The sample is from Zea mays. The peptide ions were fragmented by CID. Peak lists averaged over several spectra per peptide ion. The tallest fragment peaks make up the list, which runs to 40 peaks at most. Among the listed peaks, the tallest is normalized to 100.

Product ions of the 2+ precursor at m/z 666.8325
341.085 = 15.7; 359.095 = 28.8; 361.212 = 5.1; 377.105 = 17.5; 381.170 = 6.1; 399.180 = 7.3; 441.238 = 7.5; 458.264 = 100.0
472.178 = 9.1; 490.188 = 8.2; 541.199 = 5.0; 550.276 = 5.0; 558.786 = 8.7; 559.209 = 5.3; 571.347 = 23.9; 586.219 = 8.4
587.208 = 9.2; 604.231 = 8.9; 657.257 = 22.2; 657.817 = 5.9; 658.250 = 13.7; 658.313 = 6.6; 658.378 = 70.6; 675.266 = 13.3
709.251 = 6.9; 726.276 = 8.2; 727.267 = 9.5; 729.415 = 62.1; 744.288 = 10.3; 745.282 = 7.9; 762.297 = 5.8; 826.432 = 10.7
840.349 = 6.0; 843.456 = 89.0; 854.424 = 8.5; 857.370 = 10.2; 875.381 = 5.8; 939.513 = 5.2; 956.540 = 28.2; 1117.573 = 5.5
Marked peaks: 361.212 [y3] | 458.264 [y4] | 571.347 [y5] | 658.378 [y6] | 729.415 [y7] | 843.456 [y8] | 956.540 [y9] | 558.786 [y10^2] | 377.105 [b3] | 490.188 [b4] | 604.231 [b5] | 675.266 [b6] | 762.297 [b7] | 875.381 [b8] | 441.238 [y4-NH3] | 826.432 [y8-NH3] | 939.513 [y9-NH3] | 550.276 [y10-NH3^2] | 359.095 [b3-H2O] | 472.178 [b4-H2O] | 586.219 [b5-H2O] | 587.208 [b5-NH3] | 657.257 [b6-H2O] | 744.288 [b7-H2O] | 857.370 [b8-H2O] | 657.817 [precursor-H2O^2] | 658.313 [precursor-NH3^2] | 658.250 [b6-H2O isotope] | 745.282 [b7-H2O isotope]
Best candidate: ESC[Carbamidomethyl]LNASIPSVR
Chance of being right: 0.99
Could also be: nothing close
Chemical formula: C54H93N17O20S | Theoretical neutral mass: 1331.6503 Da | Intensity explained: 88% | Stretches of unproven order: E1-S2, S10-R12